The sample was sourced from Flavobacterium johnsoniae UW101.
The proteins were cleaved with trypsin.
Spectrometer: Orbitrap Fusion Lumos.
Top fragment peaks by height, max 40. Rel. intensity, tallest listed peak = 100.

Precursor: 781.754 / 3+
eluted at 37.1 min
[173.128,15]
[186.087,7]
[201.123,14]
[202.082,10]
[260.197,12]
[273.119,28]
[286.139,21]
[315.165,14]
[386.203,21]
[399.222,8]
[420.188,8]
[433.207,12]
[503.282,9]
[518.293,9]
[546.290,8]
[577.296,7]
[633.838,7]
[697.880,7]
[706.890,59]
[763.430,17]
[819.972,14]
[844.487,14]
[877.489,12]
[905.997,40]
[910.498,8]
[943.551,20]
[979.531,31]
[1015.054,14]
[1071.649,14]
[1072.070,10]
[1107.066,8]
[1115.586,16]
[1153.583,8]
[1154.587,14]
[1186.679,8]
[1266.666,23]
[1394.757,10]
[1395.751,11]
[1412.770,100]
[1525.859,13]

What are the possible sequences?
ISNAFGDLLPEDKVNKVNEIK - almost certain, 99%

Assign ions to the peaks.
{"173.13": "a2", "186.09": "int(NA)", "201.12": "b2", "202.08": "int(SN)", "260.20": "y2", "273.12": "int(SNA)", "286.14": "int(GDL)", "315.17": "b3", "386.20": "b4", "399.22": "int(GDLL)", "420.19": "int(SNAF)", "433.21": "int(FGDL)", "503.28": "y4", "697.88": "y12-18^2", "706.89": "y12^2", "763.43": "y13^2", "819.97": "y14^2", "844.49": "y7", "877.49": "y15^2", "906.00": "y16^2", "943.55": "y8", "979.53": "y17^2", "1015.05": "y18^2", "1071.65": "y9", "1072.07": "y19^2", "1107.07": "y20-17^2", "1115.59": "y20^2", "1186.68": "y10", "1394.76": "y12-18", "1395.75": "y12-17", "1412.77": "y12", "1525.86": "y13"}

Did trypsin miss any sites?
n = 2; after K13 and K16.

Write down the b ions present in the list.
b2, b3 and b4.